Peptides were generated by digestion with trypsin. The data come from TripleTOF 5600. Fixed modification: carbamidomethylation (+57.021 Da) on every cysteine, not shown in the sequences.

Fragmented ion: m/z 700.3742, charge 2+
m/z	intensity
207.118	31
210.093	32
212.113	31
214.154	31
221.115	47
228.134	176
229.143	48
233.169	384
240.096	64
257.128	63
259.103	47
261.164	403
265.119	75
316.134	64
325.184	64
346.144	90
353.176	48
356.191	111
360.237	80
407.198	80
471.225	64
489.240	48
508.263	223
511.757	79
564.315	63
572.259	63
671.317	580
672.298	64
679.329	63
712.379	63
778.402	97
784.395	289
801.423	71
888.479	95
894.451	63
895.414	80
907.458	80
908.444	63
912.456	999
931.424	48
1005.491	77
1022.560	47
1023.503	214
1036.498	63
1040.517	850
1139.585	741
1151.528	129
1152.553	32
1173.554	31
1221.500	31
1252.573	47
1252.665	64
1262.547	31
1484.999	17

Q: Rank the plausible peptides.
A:
1. FLVQQLYTTMR (99%)

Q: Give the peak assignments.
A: y7 (912.456); y8 (1040.517); y9 (1139.585); y5 (671.317); b2 (261.164); a2 (233.169); y6 (784.395); y4 (508.263); y8-NH3 (1023.503); int VQ (228.134); int VQQ (356.191); y8-H2O++ (511.757); int YT (265.119); y10 (1252.665); y7-H2O (894.451)

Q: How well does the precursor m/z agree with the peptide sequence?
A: Theory gives m/z 700.3738; the error is then +0.6 ppm.

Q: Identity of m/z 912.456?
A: The signal at m/z 912.456 is annotated y7: the last 7 residues (QLYTTMR), charge 1+.